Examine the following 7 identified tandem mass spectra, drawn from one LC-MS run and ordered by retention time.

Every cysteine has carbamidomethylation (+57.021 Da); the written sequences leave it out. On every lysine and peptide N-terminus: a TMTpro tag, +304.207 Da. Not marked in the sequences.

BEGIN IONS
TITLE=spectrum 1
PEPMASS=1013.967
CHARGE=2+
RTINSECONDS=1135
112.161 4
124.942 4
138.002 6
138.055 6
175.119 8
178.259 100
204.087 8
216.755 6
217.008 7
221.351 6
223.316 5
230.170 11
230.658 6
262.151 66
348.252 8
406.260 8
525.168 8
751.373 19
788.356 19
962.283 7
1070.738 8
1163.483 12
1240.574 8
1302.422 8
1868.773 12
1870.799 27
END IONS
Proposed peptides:
  TCGQICSGAPGEQDSR (confidence 0.90)
Explained intensity: 34%
Cleavages seen: 6 of 15
Labelled peaks:
y1: 175.12
y2: 262.15
y7: 788.36
y11: 1163.48
b1: 406.26
b4: 751.37

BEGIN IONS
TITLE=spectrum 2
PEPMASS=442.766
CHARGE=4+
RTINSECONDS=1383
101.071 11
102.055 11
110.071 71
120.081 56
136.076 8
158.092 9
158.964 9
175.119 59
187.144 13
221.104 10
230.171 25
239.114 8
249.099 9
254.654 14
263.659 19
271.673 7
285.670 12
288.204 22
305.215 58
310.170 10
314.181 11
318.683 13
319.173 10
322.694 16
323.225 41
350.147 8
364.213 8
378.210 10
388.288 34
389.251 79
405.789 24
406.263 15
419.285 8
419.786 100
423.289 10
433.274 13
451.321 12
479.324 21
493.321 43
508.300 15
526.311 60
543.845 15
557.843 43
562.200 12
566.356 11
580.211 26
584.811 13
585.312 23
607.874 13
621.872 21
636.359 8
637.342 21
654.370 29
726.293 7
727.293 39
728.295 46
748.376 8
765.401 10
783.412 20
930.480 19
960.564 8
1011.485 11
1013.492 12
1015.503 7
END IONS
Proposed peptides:
  TKFEQHTIR (confidence 0.99)
Explained intensity: 60%
Cleavages seen: 8 of 8
Labelled peaks:
y1: 175.12
y2: 288.20
y3: 389.25
y4: 526.31
y4++: 263.66
y5: 654.37
y6: 783.41
y7: 930.48
b1: 406.26
b2++: 419.79
b3++: 493.32
b4++: 557.84
b5++: 621.87
y1-NH3: 158.09
y4-H2O: 508.30
y4-H2O++: 254.65
y5-H2O: 636.36
y5-NH3: 637.34
y5-H2O++: 318.68
y5-NH3++: 319.17
y6-H2O: 765.40
internal-HT-H2O: 221.10
internal-HT: 239.11
Imm-Q: 101.07
Imm-E: 102.06
Imm-H: 110.07
Imm-F: 120.08
whole tag: 305.22

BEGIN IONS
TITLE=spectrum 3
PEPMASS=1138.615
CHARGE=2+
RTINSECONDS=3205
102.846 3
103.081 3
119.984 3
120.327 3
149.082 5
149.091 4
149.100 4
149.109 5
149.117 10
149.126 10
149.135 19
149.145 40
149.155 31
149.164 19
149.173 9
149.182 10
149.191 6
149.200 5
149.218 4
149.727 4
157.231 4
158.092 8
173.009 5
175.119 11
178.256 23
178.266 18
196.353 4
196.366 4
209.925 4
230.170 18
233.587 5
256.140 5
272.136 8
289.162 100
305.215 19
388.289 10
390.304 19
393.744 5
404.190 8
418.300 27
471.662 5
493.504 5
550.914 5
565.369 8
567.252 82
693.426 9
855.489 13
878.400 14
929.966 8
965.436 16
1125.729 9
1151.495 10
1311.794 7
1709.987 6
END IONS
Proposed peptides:
  IFQKGESPVDYDGGR (confidence 0.99)
Explained intensity: 54%
Cleavages seen: 10 of 14
Labelled peaks:
y1: 175.12
y3: 289.16
y4: 404.19
y5: 567.25
y8: 878.40
y9: 965.44
y11: 1151.50
y14++: 929.97
b1: 418.30
b2: 565.37
b3: 693.43
b4: 1125.73
b6: 1311.79
b10: 1709.99
b10++: 855.49
y1-NH3: 158.09
y3-NH3: 272.14
a1: 390.30
whole tag: 305.22

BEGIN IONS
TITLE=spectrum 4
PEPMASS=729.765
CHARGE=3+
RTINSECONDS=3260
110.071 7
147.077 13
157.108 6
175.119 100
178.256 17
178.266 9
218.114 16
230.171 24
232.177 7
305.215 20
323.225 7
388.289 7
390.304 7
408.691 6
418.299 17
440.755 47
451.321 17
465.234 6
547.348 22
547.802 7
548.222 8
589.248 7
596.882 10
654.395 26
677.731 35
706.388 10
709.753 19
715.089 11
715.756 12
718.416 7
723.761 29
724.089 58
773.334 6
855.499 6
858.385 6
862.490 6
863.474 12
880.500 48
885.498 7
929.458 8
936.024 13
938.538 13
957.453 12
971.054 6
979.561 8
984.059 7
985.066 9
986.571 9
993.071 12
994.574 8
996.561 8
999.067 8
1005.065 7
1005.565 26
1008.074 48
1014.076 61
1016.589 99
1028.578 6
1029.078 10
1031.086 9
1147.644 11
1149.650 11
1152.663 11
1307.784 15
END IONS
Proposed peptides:
  IKNEVDSTLTFRR (confidence 0.99)
Explained intensity: 40%
Cleavages seen: 6 of 12
Labelled peaks:
y1: 175.12
y7: 880.50
y7++: 440.76
y9++: 547.80
y12++: 885.50
b1: 418.30
b4++: 547.35
b5++: 596.88
b6: 1307.78
b6++: 654.40
b10++: 855.50
y1-H2O: 157.11
y7-H2O: 862.49
y7-NH3: 863.47
a1: 390.30
precursor-H2O+++: 723.76
precursor-NH3+++: 724.09
whole tag: 305.22

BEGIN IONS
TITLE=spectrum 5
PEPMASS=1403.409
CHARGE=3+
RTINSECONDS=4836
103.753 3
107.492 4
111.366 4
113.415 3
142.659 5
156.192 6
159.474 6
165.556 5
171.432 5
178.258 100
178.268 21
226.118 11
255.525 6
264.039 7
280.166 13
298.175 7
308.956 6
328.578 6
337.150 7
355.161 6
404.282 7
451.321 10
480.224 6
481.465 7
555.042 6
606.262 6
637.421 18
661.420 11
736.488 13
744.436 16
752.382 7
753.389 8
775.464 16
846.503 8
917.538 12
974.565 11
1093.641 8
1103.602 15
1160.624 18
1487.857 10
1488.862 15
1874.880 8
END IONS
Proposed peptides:
  VSAVNAAGEGPPGETEPVTVAEPQEPPTVELDVSVK (confidence 0.90)
Explained intensity: 47%
Cleavages seen: 13 of 35
Labelled peaks:
y1: 451.32
y3: 637.42
y4: 736.49
y7: 1093.64
y11: 1487.86
y11++: 744.44
b1: 404.28
b4: 661.42
b5: 775.46
b6: 846.50
b7: 917.54
b8: 974.57
b9: 1103.60
b10: 1160.62
internal-PVT-H2O: 280.17
internal-PVT: 298.18
internal-EPQ-H2O: 337.15
internal-EPQ: 355.16
y11 M+1: 1488.86

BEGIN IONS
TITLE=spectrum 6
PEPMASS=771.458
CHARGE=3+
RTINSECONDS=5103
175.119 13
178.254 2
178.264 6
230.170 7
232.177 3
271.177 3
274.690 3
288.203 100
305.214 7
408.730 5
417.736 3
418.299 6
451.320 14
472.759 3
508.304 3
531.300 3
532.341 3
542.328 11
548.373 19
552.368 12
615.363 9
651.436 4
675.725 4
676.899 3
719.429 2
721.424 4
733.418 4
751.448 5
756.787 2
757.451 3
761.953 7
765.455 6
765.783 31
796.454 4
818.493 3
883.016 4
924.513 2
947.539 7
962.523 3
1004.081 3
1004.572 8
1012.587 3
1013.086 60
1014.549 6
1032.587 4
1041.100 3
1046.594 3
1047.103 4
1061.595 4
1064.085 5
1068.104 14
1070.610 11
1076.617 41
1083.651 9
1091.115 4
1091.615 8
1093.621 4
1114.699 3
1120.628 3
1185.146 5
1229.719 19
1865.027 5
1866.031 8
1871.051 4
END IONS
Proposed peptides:
  LVREIAQDFKTDLR (confidence 0.90)
Explained intensity: 51%
Cleavages seen: 5 of 13
Labelled peaks:
y1: 175.12
y2: 288.20
y6: 1083.65
y6++: 542.33
b1: 418.30
b7: 1114.70
b8: 1229.72
b8++: 615.36
b12++: 1013.09
y2-NH3: 271.18
b12-H2O++: 1004.08
b12-NH3++: 1004.57
precursor-H2O+++: 765.46
precursor-NH3+++: 765.78
internal-DFKT: 796.45
whole tag: 305.21

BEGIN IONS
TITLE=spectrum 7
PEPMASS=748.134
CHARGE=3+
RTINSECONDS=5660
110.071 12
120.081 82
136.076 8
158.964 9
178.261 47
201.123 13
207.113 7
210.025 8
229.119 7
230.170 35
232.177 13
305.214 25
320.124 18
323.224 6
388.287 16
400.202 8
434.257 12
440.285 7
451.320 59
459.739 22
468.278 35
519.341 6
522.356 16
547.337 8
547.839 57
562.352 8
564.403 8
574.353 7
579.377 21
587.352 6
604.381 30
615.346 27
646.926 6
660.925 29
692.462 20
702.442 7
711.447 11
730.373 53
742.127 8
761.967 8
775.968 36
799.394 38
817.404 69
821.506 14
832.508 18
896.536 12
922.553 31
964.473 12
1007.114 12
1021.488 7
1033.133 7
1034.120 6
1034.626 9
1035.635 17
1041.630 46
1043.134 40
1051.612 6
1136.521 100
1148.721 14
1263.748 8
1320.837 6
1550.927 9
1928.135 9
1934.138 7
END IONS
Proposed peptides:
  ELKDLLTELQK (confidence 0.99)
Explained intensity: 35%
Cleavages seen: 10 of 10
Labelled peaks:
y1: 451.32
y2: 579.38
y3: 692.46
y4: 821.51
y5: 922.55
y6: 1035.64
y7: 1148.72
y8: 1263.75
b1: 434.26
b2: 547.34
b4++: 547.84
b5++: 604.38
b6: 1320.84
b6++: 660.93
b7++: 711.45
b8: 1550.93
b8++: 775.97
b9++: 832.51
b10++: 896.54
y2-NH3: 562.35
b7-H2O++: 702.44
a2: 519.34
precursor-H2O+++: 742.13
whole tag: 305.21

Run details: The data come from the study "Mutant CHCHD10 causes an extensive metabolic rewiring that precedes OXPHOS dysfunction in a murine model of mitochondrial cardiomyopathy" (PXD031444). The sample was taken from Mus musculus. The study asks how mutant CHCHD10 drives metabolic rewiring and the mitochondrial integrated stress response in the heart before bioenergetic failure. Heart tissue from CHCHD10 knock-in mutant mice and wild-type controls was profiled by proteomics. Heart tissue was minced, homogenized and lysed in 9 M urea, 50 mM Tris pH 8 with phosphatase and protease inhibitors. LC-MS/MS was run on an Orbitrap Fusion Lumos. Experimental condition: material: heart. Digestion of the proteins employed trypsin. Acquired on Orbitrap Fusion Lumos with HCD.